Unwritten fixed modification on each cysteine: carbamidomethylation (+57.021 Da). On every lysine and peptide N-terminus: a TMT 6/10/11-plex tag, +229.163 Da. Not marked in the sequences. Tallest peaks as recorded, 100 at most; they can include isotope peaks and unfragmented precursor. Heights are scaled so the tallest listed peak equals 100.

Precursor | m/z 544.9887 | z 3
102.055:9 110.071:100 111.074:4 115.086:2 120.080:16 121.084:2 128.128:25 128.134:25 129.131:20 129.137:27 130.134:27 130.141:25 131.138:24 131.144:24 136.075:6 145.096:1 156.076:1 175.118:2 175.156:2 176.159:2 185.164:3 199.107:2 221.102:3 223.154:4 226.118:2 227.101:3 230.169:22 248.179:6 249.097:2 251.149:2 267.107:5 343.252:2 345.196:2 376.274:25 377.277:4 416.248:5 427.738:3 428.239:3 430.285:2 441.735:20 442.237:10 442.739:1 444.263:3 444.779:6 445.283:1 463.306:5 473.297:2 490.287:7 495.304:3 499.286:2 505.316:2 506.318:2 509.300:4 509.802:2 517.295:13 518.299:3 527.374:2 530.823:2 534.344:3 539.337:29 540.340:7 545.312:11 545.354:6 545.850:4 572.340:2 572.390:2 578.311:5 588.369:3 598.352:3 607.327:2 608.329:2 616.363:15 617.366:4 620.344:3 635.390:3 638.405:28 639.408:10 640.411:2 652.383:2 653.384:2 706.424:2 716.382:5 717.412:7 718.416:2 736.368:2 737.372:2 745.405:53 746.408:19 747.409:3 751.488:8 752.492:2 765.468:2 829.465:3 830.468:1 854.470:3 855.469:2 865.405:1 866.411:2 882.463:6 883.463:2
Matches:
* WTVEHIVYK | high
Modified residues: only the fixed ones; Theoretical neutral mass: 1631.9441 Da; Bond coverage: 8 of 8; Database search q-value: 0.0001; From protein: DNA mismatch repair protein Mlh1 (MLH1, P40692); Observed mass: 1631.944 Da; Residues whose order the peaks leave open: none
Peak identities: 376.274 = y1, 539.337 = y2, 638.405 = y3, 751.488 = y4, 444.779 = y5^2, 509.300 = y6^2, 416.248 = b1, 517.295 = b2, 616.363 = b3, 745.405 = b4, 882.463 = b5, 441.735 = b5^2, 499.286 = b2-H2O, 598.352 = b3-H2O, 620.344 = b8-H2O^2, 588.369 = a3, 717.412 = a4, 854.470 = a5, 223.154 = int HI-CO, 249.097 = int EH-H2O, 251.149 = int HI, 267.107 = int EH, 102.055 = E immonium, 110.071 = H immonium, 136.075 = Y immonium, 230.169 = tag ion, 128.128 = reporter, 128.134 = reporter, 129.131 = reporter, 129.137 = reporter, 130.134 = reporter, 130.141 = reporter, 131.138 = reporter, 131.144 = reporter, 111.074 = H immonium+i, 377.277 = y1+i, 442.237 = b5^2+i, 442.739 = b5^2+2i, 445.283 = y5^2+i, 509.802 = y6^2+i, 518.299 = b2+i, 540.340 = y2+i, 617.366 = b3+i, 639.408 = y3+i, 640.411 = y3+2i, 718.416 = a4+i, 746.408 = b4+i, 747.409 = b4+2i, 752.492 = y4+i, 855.469 = a5+i, 883.463 = b5+i

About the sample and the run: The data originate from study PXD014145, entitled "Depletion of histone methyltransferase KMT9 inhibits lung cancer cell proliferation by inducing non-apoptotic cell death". Organism: Homo sapiens. Conditions of this sample: strain: A549; material: cells; time: 3 days after transfection; medium: DMEM with 10% fetal calf serum; mixed conditions: siControl and siKMT9alpha knock-down, 4 replicates each. Proteins were proteolysed with trypsin. Mass spectrometer: Q Exactive. Fragmentation method: HCD.